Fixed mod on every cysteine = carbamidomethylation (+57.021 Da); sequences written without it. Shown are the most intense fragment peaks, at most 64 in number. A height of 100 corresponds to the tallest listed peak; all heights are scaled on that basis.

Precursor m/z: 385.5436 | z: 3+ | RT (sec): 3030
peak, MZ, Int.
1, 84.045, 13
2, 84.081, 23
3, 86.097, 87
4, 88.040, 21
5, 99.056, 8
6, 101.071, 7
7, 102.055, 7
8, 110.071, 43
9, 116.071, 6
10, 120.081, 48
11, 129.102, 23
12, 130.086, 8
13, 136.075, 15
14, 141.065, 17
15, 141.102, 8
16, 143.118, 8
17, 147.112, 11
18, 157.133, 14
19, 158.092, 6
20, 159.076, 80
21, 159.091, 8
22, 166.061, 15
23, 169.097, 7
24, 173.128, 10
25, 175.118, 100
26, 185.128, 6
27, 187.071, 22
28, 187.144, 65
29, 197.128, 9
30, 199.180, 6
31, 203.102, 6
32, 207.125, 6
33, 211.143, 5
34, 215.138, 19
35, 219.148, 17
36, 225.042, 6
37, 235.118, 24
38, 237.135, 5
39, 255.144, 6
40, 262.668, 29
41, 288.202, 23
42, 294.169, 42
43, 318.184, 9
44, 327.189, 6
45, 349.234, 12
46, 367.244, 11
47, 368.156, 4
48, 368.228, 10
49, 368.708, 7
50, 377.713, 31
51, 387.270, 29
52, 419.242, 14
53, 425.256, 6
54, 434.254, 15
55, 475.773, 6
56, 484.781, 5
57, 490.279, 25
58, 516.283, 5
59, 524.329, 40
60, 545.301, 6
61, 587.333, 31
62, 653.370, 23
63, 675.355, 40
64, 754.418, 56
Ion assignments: 84.05: imm. E-H2O; 86.10: imm. L/I; 88.04: a1; 102.06: imm. E; 110.07: imm. H; 158.09: y1-NH3; 159.08: a2; 175.12: y1; 187.07: b2; 187.14: int TL-CO; 197.13: int TL-H2O; 215.14: int TL; 237.14: int HV; 262.67: y4++; 288.20: y2; 318.18: y5-H2O++; 327.19: y5++; 368.16: int TEH; 368.71: y6-H2O++; 377.71: y6++; 387.27: y3; 434.25: y7++; 475.77: y8-H2O++; 484.78: y8++; 524.33: y4; 653.37: y5; 754.42: y6
Assignment: DATLTEHVIR [0.99]
Monoisotopic mass: 1153.6091 Da
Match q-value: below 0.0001
Precursor neutral mass: 1153.609 Da
Residues whose order the peaks leave open: D1-A2

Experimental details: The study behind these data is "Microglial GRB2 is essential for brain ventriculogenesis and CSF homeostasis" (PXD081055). The sample under study is from Mus musculus. Recorded for this sample: material: whole brain; genotype: microglia-specific Grb2 knockout (Cx3cr1-Cre Grb2 fl/fl); health: hydrocephalus. Digested with trypsin. Instrument: Q Exactive Plus (fragmentation by HCD).